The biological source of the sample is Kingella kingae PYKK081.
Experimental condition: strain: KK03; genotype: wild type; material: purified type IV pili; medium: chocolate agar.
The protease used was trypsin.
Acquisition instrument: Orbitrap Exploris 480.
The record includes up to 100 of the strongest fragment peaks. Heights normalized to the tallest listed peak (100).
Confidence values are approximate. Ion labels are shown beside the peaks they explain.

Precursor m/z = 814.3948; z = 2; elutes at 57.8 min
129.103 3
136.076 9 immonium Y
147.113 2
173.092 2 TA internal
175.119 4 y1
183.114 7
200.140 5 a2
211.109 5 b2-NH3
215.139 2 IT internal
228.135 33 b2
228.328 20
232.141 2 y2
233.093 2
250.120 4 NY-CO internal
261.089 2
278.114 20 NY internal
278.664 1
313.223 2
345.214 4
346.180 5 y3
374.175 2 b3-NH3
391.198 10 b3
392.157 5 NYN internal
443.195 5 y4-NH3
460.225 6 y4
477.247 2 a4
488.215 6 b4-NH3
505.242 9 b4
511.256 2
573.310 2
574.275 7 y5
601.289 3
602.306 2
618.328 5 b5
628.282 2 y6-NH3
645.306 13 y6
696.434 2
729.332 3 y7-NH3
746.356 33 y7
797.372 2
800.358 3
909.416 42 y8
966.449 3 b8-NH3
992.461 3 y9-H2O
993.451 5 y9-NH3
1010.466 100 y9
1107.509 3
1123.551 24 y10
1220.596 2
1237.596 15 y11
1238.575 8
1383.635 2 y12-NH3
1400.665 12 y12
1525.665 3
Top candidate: LNYNITYTANNNGR
Chance of being right: 99%
Theoretical neutral mass: 1626.7750 Da | Precursor mass error: +0.0 ppm | Matched intensity: 85% | Bonds covered: 12 of 13 | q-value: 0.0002 | Species: Kingella kingae